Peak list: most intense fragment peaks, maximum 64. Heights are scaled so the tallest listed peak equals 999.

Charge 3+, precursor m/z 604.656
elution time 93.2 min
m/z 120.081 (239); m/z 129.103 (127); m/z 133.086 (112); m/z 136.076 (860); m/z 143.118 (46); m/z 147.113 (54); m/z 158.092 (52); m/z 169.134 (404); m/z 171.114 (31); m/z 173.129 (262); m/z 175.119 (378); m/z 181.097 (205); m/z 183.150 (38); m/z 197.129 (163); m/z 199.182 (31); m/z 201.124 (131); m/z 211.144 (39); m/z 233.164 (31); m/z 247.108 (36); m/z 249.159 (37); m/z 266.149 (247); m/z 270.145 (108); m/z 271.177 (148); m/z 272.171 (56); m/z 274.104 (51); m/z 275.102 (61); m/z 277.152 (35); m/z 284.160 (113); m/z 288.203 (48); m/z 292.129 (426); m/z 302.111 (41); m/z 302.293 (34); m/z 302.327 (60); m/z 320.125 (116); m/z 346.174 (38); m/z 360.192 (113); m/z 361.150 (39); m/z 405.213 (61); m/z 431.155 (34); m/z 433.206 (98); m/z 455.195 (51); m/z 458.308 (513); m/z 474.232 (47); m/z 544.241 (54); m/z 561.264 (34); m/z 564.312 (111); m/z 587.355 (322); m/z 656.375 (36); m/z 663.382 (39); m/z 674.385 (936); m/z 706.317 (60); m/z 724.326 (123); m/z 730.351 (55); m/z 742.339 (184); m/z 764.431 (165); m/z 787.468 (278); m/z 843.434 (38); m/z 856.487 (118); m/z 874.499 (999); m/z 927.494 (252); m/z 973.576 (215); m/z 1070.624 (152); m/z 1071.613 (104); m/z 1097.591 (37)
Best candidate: YQYSSLPVSLSEGLLR
Confidence: 99%
Mods: none
Monoisotopic mass: 1810.9465 Da
Explained intensity: 73%
Bond coverage: 11 of 15
Protein's organism: Mus musculus
Measured neutral mass: 1810.946 Da
Residues the ladder does not order: Y1-Q2, S4-L6, G13-L14
Peak identities: y1 = 175.119 | y2 = 288.203 | y4 = 458.308 | y5 = 587.355 | y6 = 674.385 | y7 = 787.468 | y8 = 874.499 | y9 = 973.576 | y10 = 1070.624 | b2 = 292.129 | b3 = 455.195 | b6 = 742.339 | y1-NH3 = 158.092 | y2-NH3 = 271.177 | y6-H2O = 656.375 | y8-H2O = 856.487 | b2-NH3 = 275.102 | b6-H2O = 724.326 | int GL-CO = 143.118 | int PV-CO = 169.134 | int GL = 171.114 | int SL-CO = 173.129 | int LP-CO = 183.150 | int PV = 197.129 | int SL = 201.124 | int LP = 211.144 | int PVS-H2O = 266.149 | int SEG = 274.104 | int PVS = 284.160 | Imm-Y = 136.076

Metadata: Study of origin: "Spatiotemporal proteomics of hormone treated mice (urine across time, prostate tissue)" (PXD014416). The biological material was derived from Mus musculus. Sample conditions: material: prostate; treatment: untreated; time: 8 weeks. Digestion of the proteins employed trypsin. The instrument in this experiment was Q Exactive; ions were fragmented by HCD.